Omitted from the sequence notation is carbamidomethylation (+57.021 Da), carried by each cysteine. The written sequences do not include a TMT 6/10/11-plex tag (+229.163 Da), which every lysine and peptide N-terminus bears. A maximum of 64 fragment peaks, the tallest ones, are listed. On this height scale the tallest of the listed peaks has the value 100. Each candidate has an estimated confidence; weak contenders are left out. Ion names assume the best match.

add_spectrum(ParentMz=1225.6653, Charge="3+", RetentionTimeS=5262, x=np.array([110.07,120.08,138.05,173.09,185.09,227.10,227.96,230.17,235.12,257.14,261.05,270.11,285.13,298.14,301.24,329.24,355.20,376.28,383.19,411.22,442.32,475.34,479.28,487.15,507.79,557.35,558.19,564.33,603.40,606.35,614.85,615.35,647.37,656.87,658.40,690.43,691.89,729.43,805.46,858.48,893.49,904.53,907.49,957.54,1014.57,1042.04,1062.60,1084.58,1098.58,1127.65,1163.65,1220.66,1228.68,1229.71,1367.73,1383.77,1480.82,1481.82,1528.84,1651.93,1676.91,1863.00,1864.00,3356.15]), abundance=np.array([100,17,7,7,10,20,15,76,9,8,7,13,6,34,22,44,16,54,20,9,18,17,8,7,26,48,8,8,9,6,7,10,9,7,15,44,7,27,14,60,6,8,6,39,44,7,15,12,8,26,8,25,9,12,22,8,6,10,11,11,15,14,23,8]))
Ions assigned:
| m/z | ion |
|---|---|
| 376.28 | y1 |
| 475.34 | y2 |
| 603.40 | y3 |
| 690.43 | y4 |
| 805.46 | y5 |
| 904.53 | y6 |
| 1062.60 | y8 |
| 1163.65 | y9 |
| 1220.66 | y10 |
| 1367.73 | y11 |
| 1480.82 | y12 |
| 1863.00 | y16 |
| 329.24 | b1 |
| 442.32 | b2 |
| 557.35 | b3 |
| 658.40 | b4 |
| 729.43 | b5 |
| 858.48 | b6 |
| 957.54 | b7 |
| 1014.57 | b8 |
| 1127.65 | b9 |
| 1528.84 | b13 |
| 301.24 | a1 |
| 173.09 | internal TA |
| 235.12 | internal HP |
| 257.14 | internal FH-CO |
| 270.11 | internal PDG |
| 285.13 | internal FH |
| 383.19 | internal PDGL |
| 110.07 | imm. H |
| 120.08 | imm. F |
| 230.17 | cleaved tag |
| 1481.82 | y12 isotope |
| 1864.00 | y16 isotope |
Top hit: VIDTAEVGLTTAQFHPDGLIFGTGTVDSQVK [0.99]
Chemical formula: C159[13C]8H266N38[15N]2O52 | Monoisotopic mass: 3673.9609 Da | Precursor error: +3.6 ppm | Matched intensity: 73% | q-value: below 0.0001 | From protein: Pre-mRNA-processing factor 19 (Prp19, Q7KLW9) | Residues: 345-375 | Species: Drosophila melanogaster | Precursor neutral mass: 3673.974 Da

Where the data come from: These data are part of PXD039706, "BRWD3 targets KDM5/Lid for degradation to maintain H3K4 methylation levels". Species: Drosophila melanogaster. Experimental condition: material: embryos; time: 18-24 h after egg laying; extract: anti-HA immunoprecipitation; mixed conditions: BRWD3-HA IP and Oregon-R control IP, 3 replicates each. Digestion protease: trypsin. Spectra were recorded on Orbitrap Fusion using HCD fragmentation.